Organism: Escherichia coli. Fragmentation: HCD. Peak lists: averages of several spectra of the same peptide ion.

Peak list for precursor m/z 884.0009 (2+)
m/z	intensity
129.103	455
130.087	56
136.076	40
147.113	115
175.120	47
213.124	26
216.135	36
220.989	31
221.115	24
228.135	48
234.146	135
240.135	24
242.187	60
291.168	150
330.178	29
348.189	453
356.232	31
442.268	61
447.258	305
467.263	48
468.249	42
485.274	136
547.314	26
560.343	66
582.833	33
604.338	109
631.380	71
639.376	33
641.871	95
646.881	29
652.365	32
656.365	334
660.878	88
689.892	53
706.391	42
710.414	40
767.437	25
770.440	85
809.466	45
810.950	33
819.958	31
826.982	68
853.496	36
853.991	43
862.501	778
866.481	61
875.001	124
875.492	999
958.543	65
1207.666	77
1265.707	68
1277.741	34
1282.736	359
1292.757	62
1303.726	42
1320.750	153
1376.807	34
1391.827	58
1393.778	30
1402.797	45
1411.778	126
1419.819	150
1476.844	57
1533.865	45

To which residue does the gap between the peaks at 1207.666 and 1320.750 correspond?
Observed 113.084, residue mass 113.084, matched to leucine or isoleucine (L/I).

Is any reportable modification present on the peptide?
Yes, list carbamylation on the N-terminus.

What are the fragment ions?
{"147.113": "y1", "234.146": "y2", "291.168": "y3", "348.189": "y4", "447.258": "y5", "560.343": "y6", "631.380": "y7", "958.543": "y10", "1282.736": "y13", "641.871": "y13++", "1411.778": "y14", "706.391": "y14++", "770.440": "y15++", "826.982": "y16++", "228.135": "b2", "356.232": "b3", "485.274": "b4", "809.466": "b7", "1207.666": "b11", "604.338": "b11++", "1320.750": "b12", "660.878": "b12++", "1419.819": "b13", "710.414": "b13++", "1476.844": "b14", "1533.865": "b15", "767.437": "b15++", "810.950": "b16++", "129.103": "y1-H2O", "130.087": "y1-NH3", "216.135": "y2-H2O", "330.178": "y4-H2O", "1265.707": "y13-NH3", "1393.778": "y14-H2O", "467.263": "b4-H2O", "468.249": "b4-NH3", "1303.726": "b12-NH3", "652.365": "b12-NH3++", "1402.797": "b13-NH3", "1292.757": "a12", "1391.827": "a13", "875.001": "precursor-H2O++", "875.492": "precursor-NH3++", "242.187": "internal LK"}

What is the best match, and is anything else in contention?
1. (carb)-ALKEPARPMVAIVGGSK: 0.99

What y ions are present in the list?
y1, y2, y3, y4, y5, y6, y7, y10, y13, y14, y15 and y16.